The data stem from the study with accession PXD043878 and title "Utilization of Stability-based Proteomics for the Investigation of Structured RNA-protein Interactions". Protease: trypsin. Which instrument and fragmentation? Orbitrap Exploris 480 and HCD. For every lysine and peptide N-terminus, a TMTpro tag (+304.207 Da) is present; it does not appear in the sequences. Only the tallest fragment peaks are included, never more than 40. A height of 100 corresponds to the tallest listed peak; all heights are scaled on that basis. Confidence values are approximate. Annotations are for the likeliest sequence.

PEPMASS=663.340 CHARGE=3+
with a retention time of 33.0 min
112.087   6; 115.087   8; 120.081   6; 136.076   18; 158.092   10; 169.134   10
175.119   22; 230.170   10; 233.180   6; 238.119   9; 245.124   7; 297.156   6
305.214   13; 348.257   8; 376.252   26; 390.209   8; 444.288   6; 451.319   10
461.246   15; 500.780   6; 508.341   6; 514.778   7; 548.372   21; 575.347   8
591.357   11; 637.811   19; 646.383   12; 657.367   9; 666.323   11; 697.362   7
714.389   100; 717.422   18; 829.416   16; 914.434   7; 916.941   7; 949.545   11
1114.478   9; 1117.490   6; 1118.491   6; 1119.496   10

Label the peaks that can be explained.
175.119 y1 +R, 390.209 y4 +GAS, 461.246 y5 +A, 657.367 y7 +PV, 714.389 y8 +G, 829.416 y9 +N(deam), 514.778 b5²⁺, 637.811 b7²⁺ +MN(deam), 666.323 b8²⁺ +G, 158.092 y1-NH3, 245.124 y2-NH3, 697.362 y8-NH3, 591.357 b2-NH3, 112.087 Imm-R-NH3, 120.081 Imm-F, 136.076 Imm-Y, 305.214 cleaved tag

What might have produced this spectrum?
RFYEQMN(deam)GPVAGASR - 0.99

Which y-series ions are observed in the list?
y1, y4, y5, y7, y8 and y9.

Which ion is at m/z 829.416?
m/z: 829.416 | Ion: y9 | Description: the last 9 residues (NGPVAGASR), charge 1+

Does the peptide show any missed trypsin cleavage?
The peptide has 1, after R1.

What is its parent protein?
Elongation factor 1-delta (EEF1D, P29692), residues 24 to 38.